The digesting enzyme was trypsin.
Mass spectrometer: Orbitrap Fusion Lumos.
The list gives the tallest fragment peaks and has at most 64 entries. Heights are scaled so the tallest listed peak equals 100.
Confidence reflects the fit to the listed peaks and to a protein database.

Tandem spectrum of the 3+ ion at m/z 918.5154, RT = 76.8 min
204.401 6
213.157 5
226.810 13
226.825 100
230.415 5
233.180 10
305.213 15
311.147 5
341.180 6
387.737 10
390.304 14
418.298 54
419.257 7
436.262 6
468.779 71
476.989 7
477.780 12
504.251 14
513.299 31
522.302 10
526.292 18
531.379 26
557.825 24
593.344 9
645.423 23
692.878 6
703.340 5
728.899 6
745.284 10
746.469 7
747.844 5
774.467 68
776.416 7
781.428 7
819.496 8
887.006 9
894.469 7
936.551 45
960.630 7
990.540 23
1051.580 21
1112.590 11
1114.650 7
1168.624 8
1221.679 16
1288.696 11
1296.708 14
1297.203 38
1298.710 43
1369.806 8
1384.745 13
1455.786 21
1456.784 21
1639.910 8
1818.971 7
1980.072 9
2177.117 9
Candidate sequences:
1) [TMTpro]-IINEPTAAALAYGLDK[TMTpro]GTGNR (0.99)
Modified residues: a TMTpro tag on the N-terminus and a TMTpro tag on K16; Molecular formula: C109[13C]14H203N29[15N]4O37; Calculated mass: 2752.5369 Da; Mass error: -4.5 ppm; Matched intensity: 54%; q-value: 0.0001; Observed mass: 2752.524 Da; Residues the ladder does not order: P5-A8, A9-L10, G13-L14, G17-R21
Explained peaks: 305.213 is intact tag | 341.180 is int(PTAA) | 390.304 is a1 | 418.298 is b1 | 468.779 is y6^2+ | 504.251 is y5 | 526.292 is y7^2+ | 531.379 is b2 | 645.423 is b3 | 692.878 is y10^2+ | 746.469 is a4 | 774.467 is b4 | 776.416 is y12-NH3^2+ | 936.551 is y6 | 990.540 is y17^2+ | 1051.580 is y7 | 1114.650 is b8 | 1168.624 is y20^2+ | 1221.679 is y9 | 1369.806 is b11 | 1384.745 is y10 | 1455.786 is y11 | 1456.784 is y11 isotope | 1639.910 is y13 | 1980.072 is y17